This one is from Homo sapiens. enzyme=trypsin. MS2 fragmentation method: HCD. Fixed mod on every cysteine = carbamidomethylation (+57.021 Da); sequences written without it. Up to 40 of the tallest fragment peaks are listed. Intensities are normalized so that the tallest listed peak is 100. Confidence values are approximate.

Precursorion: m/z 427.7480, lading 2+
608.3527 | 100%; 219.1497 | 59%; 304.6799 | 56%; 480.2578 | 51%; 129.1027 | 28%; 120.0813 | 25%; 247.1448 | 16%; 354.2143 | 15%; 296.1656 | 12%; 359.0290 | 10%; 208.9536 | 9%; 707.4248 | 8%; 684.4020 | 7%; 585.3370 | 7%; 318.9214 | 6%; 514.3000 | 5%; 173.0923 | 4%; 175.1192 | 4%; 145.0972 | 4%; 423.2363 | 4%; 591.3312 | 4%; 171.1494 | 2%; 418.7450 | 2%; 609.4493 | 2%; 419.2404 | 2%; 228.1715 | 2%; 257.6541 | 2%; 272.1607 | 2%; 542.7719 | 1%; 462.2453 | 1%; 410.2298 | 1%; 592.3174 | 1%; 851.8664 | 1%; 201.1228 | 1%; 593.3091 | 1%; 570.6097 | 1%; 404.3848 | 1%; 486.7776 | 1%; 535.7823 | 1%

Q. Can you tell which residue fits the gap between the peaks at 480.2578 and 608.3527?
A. Gap 128.0949: lysine (K), residue mass 128.0950.

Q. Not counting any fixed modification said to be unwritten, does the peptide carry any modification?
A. No.

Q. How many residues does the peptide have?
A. It has 7 residues.

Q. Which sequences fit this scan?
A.
1) FVKGTFR: firm, 99%

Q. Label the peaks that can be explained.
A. 608.3527: y5; 219.1497: a2; 304.6799: y5^2; 480.2578: y4; 120.0813: F immonium; 247.1448: b2; 354.2143: y6^2; 296.1656: y5-NH3^2; 707.4248: y6; 175.1192: y1; 423.2363: y3; 591.3312: y5-NH3; 418.7450: prec-H2O^2; 228.1715: int. VK; 462.2453: y4-H2O

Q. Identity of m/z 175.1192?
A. For m/z 175.1192, the assignment is y1: the last residue (R), charge 1+.

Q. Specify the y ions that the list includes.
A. y1, y3, y4, y5 and y6.